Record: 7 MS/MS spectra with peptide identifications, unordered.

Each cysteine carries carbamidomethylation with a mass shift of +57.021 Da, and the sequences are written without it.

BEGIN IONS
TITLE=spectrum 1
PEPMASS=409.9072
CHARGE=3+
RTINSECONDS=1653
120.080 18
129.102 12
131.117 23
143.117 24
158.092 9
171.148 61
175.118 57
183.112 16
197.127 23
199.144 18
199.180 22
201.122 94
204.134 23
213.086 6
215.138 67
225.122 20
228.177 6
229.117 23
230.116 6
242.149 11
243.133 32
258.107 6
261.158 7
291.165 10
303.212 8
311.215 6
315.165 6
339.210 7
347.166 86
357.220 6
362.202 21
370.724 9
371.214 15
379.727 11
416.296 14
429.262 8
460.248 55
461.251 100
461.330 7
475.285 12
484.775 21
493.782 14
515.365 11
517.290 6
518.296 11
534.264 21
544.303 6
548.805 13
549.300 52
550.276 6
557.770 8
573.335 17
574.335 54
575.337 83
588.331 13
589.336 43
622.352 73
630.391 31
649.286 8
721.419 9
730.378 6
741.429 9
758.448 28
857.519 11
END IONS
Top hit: LQEVQDVLKR (0.99)
Elemental formula: C53H94N16O17 | Calculated mass: 1226.6983 Da
Peak annotations:
* 175.118 = y(1)
* 549.300 = y(9)-17^2+
* 630.391 = y(5)
* 758.448 = y(6)
* 484.775 = y(8)-18^2+
* 225.122 = b(2)-17
* 371.214 = y(6)-17^2+
* 416.296 = y(3)
* 493.782 = y(8)^2+
* 548.805 = y(9)-18^2+
* 857.519 = y(7)
* 515.365 = y(4)
* 242.149 = b(2)
* 518.296 = b(9)-18^2+
* 379.727 = y(6)^2+
* 158.092 = y(1)-17
* 370.724 = y(6)-18^2+
* 741.429 = y(6)-17
* 429.262 = y(7)^2+
* 303.212 = y(2)

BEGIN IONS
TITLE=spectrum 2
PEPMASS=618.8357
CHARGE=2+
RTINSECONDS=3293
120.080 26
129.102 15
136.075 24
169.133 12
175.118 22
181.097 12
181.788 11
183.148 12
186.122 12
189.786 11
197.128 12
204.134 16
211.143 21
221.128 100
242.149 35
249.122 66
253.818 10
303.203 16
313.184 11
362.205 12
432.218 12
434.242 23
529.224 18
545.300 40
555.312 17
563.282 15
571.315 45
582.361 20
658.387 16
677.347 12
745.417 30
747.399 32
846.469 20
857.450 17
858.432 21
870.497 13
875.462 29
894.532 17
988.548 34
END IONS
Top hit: TFIQALEMVGK (0.99)
Elemental formula: C56H93N13O16S | Calculated mass: 1235.6584 Da
Peak annotations:
* 221.128 = a(2)
* 249.122 = b(2)
* 242.149 = internal IQ
* 988.548 = y(9)
* 747.399 = y(7)
* 875.462 = y(8)
* 120.080 = F immonium
* 434.242 = y(4)
* 858.432 = y(8)-17
* 857.450 = y(8)-18
* 303.203 = y(3)
* 204.134 = y(2)
* 129.102 = y(1)-18
* 563.282 = y(5)
* 186.122 = y(2)-18
* 362.205 = b(3)
* 313.184 = internal IQA

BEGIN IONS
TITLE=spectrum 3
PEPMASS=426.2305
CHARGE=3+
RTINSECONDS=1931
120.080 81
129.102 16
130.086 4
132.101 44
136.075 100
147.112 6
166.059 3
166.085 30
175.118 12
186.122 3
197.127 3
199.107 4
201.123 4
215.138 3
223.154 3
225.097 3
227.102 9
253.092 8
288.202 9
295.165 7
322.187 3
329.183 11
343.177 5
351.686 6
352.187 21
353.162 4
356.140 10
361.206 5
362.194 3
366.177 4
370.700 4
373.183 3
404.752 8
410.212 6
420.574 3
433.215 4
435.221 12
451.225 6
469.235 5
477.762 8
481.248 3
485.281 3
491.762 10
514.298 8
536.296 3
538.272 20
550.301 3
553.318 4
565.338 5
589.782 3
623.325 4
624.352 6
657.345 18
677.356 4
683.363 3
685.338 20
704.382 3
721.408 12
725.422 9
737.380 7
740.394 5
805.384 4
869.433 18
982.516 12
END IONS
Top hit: KKEGAPEELYL (0.99)
Elemental formula: C58H93N13O19 | Calculated mass: 1275.6711 Da
Peak annotations:
* 136.075 = Y immonium
* 132.101 = y(1)
* 869.433 = b(8)
* 129.102 = b(2)^2+
* 982.516 = b(9)
* 435.221 = b(8)^2+
* 491.762 = b(9)^2+
* 514.298 = b(5)
* 295.165 = y(2)
* 740.394 = b(7)
* 370.700 = b(7)^2+

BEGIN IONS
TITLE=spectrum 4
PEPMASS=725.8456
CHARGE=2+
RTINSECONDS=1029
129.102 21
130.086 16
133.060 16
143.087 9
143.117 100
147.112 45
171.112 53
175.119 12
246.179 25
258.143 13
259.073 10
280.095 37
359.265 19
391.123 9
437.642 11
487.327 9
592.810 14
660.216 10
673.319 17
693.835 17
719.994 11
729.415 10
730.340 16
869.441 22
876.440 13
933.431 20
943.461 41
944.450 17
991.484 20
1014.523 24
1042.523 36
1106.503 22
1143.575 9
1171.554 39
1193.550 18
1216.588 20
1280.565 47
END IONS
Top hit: AVSSDDM(+15.99)NQQLVK (0.99)
Elemental formula: C58H99N17O24S | Calculated mass: 1449.6770 Da
Peak annotations:
* 143.117 = a(2)
* 171.112 = b(2)
* 1280.565 = y(11)
* 147.112 = y(1)
* 246.179 = y(2)
* 1106.503 = y(9)
* 129.102 = y(1)-18
* 991.484 = y(8)
* 359.265 = y(3)
* 1193.550 = y(10)
* 130.086 = y(1)-17
* 258.143 = b(3)
* 729.415 = y(6)
* 487.327 = y(4)

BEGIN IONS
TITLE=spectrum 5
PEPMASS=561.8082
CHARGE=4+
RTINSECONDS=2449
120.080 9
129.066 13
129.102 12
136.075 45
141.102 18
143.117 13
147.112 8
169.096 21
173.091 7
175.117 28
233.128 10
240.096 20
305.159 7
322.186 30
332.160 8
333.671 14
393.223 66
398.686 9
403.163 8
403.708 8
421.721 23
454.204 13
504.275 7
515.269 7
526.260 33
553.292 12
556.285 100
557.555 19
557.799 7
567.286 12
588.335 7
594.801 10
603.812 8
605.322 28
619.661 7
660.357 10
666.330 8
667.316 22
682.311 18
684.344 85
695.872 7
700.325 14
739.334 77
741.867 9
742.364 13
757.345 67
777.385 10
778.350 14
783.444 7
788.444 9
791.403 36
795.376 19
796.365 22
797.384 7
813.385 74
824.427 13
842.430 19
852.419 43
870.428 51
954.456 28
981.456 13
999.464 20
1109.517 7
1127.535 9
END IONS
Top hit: ARLELAEAHNTIHSLEAQLK (0.90)
Elemental formula: C97H162N30O31 | Calculated mass: 2243.2022 Da
Peak annotations:
* 557.555 = precursor-17^4+
* 129.102 = y(1)-18
* 553.292 = b(10)^2+
* 660.357 = b(12)^2+
* 594.801 = b(11)-18^2+
* 788.444 = y(7)
* 603.812 = b(11)^2+
* 147.112 = y(1)
* 783.444 = b(7)
* 695.872 = y(12)^2+
* 619.661 = b(17)^3+
* 588.335 = y(5)
* 515.269 = b(14)^3+

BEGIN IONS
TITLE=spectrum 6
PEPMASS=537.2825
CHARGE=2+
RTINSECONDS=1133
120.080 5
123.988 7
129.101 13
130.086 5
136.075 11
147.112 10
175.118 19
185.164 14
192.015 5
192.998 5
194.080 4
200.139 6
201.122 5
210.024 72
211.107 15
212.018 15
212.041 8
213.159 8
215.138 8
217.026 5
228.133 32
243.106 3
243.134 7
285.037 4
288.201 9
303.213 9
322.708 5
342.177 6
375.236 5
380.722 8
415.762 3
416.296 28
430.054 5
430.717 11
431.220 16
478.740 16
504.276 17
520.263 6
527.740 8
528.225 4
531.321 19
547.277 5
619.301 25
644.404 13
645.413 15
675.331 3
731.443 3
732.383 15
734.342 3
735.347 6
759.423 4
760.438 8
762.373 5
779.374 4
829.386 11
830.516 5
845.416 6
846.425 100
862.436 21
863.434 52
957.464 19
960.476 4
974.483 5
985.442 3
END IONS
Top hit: VQNLDETVR (0.99)
Elemental formula: C44H76N14O17 | Calculated mass: 1072.5513 Da
Peak annotations:
* 846.425 = y(7)
* 228.133 = b(2)
* 619.301 = y(5)
* 957.464 = y(8)-17
* 175.118 = y(1)
* 504.276 = y(4)
* 478.740 = y(8)-18^2+
* 732.383 = y(6)
* 211.107 = b(2)-17
* 200.139 = a(2)
* 342.177 = b(3)
* 375.236 = y(3)
* 974.483 = y(8)

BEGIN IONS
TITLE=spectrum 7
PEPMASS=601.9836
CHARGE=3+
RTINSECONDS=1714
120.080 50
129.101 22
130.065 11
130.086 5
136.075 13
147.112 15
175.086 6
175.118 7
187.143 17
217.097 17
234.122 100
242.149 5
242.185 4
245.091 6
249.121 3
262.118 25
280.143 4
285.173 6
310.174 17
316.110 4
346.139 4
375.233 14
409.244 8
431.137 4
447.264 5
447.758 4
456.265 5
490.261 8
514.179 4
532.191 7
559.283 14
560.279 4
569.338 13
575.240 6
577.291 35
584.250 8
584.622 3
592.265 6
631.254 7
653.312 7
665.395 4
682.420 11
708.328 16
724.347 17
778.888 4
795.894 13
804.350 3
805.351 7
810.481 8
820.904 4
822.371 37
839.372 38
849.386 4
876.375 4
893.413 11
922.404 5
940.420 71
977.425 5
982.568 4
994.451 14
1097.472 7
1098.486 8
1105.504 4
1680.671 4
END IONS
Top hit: KLAQQLQTANMSDSIR (0.99)
Elemental formula: C74H130N24O26S | Calculated mass: 1802.9309 Da
Peak annotations:
* 822.371 = y(7)
* 577.291 = y(5)
* 708.328 = y(6)
* 559.283 = y(5)-18
* 994.451 = y(9)
* 375.233 = y(3)
* 569.338 = b(5)
* 682.420 = b(6)
* 893.413 = y(8)
* 490.261 = y(4)
* 810.481 = b(7)
* 805.351 = y(7)-17
* 175.118 = y(1)
* 285.173 = b(5)^2+
* 447.264 = b(8)-18^2+
* 977.425 = y(9)-17
* 456.265 = b(8)^2+
* 447.758 = b(8)-17^2+
* 665.395 = b(6)-17
* 982.568 = b(9)
* 280.143 = y(5)-18^2+
* 876.375 = y(8)-17
* 242.185 = b(2)
* 1105.504 = y(10)-17
* 804.350 = y(7)-18

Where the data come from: The biological material was derived from Caenorhabditis elegans. Embryo extracts incubated with GFP-Trap beads, washed, boiled in SDS buffer, SDS-PAGE and in-gel digestion; nanoLC (C18, 73-min gradient) on Orbitrap Exploris 480 with FAIMS Pro (CV -45/-65), DDA, label-free quantification. Experimental condition: material: embryos; treatment: heat stress (26 °C); extract: GFP-Trap immunoprecipitation. Protease: trypsin. Instrument used: Orbitrap Exploris 480. Fragmentation used: HCD.